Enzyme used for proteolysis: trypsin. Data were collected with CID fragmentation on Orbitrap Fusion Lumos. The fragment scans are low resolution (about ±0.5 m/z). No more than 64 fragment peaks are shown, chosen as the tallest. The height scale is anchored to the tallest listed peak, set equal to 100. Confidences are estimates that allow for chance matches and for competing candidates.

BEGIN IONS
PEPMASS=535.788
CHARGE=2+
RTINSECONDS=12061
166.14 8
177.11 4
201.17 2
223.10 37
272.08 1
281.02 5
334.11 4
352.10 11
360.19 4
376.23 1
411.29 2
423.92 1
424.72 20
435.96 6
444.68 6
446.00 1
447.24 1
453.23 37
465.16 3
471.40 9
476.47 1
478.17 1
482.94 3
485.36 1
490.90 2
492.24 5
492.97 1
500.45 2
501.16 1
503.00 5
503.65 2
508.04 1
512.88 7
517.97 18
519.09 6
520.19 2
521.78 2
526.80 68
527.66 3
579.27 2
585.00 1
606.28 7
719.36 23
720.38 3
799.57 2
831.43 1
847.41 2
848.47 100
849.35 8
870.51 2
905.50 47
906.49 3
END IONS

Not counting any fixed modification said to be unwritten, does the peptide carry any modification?
The answer is yes: a TMT 6/10/11-plex tag on the N-terminus.

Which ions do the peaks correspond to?
166.14 y1
223.10 y2
352.10 y3
465.16 y4
579.27 y5
492.24 b2
606.28 b3
719.36 b4
848.47 b5
905.50 b6
334.11 y3-H2O
526.80 parent-H2O++
720.38 b4 isotope
849.35 b5 isotope
906.49 b6 isotope

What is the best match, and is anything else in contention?
[+229.1629]-YVNLEGF
Match probability: 99%

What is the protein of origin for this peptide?
Carboxylesterase 1D (Ces1d, P16303), residues 37 to 43 (shared; other genes: 2).

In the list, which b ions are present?
b2, b3, b4, b5 and b6.